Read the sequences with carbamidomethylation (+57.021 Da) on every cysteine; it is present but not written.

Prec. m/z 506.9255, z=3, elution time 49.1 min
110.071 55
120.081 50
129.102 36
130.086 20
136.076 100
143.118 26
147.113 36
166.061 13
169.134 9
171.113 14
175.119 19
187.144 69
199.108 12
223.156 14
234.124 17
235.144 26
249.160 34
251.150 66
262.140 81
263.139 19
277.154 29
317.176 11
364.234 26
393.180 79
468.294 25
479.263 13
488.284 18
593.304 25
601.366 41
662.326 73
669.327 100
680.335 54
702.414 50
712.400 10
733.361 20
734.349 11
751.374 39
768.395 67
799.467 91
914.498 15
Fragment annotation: {"147.113": "y1 +K", "262.140": "y2 +D", "393.180": "y3 +M", "669.327": "y5 +YL", "768.395": "y6 +V", "251.150": "b2 +LH", "364.234": "b3 +L", "479.263": "b4 +D", "593.304": "b5 +N", "680.335": "b6 +S", "751.374": "b7 +A", "129.102": "y1-18", "130.086": "y1-17", "662.326": "b6-18", "733.361": "b7-18", "734.349": "b7-17", "223.156": "a2", "143.118": "internal AV-28", "171.113": "internal AV", "235.144": "internal VY-28", "249.160": "internal YL-28", "263.139": "internal VY", "277.154": "internal YL", "110.071": "immonium H", "136.076": "immonium Y"}
Candidates, best first:
1) LHLDNSAVYLMDK: near certain
Mods: none | Elemental formula: C67H107N17O21S | Calculated mass: 1517.7548 Da | Matched intensity: 70% | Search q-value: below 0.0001 | Precursor neutral mass: 1517.755 Da
Likely co-fragmented peptide: TLPTLLAER (2+, m/z 507.30): y1 175.119, y4 488.284, y5 601.366, y6 702.414, y7 799.467

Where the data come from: The origin of the sample is Schistosoma mansoni. Recorded for this sample: material: esophageal fragment; time: adult, 45 days after mouse infection. Proteins were subjected to digestion with trypsin.